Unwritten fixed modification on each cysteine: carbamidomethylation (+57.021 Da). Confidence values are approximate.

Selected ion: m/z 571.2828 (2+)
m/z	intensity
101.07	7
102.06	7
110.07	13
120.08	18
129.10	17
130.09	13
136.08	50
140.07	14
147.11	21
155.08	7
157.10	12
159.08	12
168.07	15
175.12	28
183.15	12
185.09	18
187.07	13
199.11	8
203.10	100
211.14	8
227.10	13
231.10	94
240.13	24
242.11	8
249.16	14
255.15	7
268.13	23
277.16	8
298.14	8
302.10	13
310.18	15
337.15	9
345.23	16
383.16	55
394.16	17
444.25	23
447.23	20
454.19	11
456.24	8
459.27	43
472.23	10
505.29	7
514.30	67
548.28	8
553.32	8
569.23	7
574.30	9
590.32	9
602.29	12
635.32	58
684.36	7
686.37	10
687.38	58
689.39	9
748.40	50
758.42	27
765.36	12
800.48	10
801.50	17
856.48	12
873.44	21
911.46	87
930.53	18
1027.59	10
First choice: TEYLSTHYK
Probability correct: 99%
Chemical formula: C52H76N12O17
Monoisotopic mass: 1140.5451 Da
Mass error: +5.2 ppm
Share of listed intensity explained: 42%
Bond coverage: 7 of 8
Taxon: Homo sapiens
Observed mass: 1140.551 Da
Peptide ends: one end was not made by the enzyme
Residues the ladder does not order: T1-E2
Peak annotations:
| m/z | ion |
|---|---|
| 102.06 | imm(E) |
| 110.07 | imm(H) |
| 129.10 | y1-H2O |
| 130.09 | y1-NH3 |
| 136.08 | imm(Y) |
| 147.11 | y1 |
| 203.10 | a2 |
| 231.10 | b2 |
| 310.18 | y2 |
| 394.16 | b3 |
| 447.23 | y3 |
| 456.24 | y7(2+) |
| 548.28 | y4 |
| 635.32 | y5 |
| 748.40 | y6 |
| 911.46 | y7 |

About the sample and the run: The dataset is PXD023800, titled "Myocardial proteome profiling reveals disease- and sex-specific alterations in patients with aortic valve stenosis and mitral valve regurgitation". Source species: Homo sapiens. Sample details: run type: pooled QC; method: Q Exactive HF-X, label-free data-dependent acquisition, unfractionated. Peptides were produced with trypsin as the protease. Fragmentation technique: HCD.